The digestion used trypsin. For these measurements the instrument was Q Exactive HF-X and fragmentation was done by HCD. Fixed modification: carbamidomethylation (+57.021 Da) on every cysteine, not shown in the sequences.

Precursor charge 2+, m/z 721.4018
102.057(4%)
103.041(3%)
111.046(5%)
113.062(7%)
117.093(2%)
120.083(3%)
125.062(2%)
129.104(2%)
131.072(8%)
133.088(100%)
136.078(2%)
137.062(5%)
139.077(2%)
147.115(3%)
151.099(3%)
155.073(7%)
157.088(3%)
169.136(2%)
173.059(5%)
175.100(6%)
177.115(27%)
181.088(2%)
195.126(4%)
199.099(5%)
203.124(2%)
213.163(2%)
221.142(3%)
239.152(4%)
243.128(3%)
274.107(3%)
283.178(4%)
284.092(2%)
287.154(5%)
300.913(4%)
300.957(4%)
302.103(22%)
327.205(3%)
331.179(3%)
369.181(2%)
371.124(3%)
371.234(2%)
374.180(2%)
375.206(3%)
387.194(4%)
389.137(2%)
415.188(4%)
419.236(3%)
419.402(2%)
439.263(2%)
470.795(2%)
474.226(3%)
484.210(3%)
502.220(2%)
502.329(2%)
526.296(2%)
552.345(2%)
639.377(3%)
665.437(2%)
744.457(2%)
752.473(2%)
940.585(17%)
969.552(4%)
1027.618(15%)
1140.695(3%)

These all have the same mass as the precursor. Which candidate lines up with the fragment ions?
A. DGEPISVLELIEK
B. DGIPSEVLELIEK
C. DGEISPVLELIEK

DGEISPVLELIEK, labeled C. Matched b and y ions: 6 for A, 4 for B and 11 for C.

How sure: firm
Peak labels:
  102.057 E immonium
  129.104 y_1-H2O
  147.115 y_1
  173.059 b_2
  274.107 a_3
  284.092 b_3-H2O
  302.103 b_3
  371.234 y_3-H2O
  387.194 a_4
  415.188 b_4
  439.263 internal PVLE
  470.795 y_8++
  474.226 a_5
  484.210 b_5-H2O
  502.220 b_5
  502.329 y_4
  552.345 internal PVLEL
  665.437 internal PVLELI
  744.457 y_6
  940.585 y_8
  1027.618 y_9
  1140.695 y_10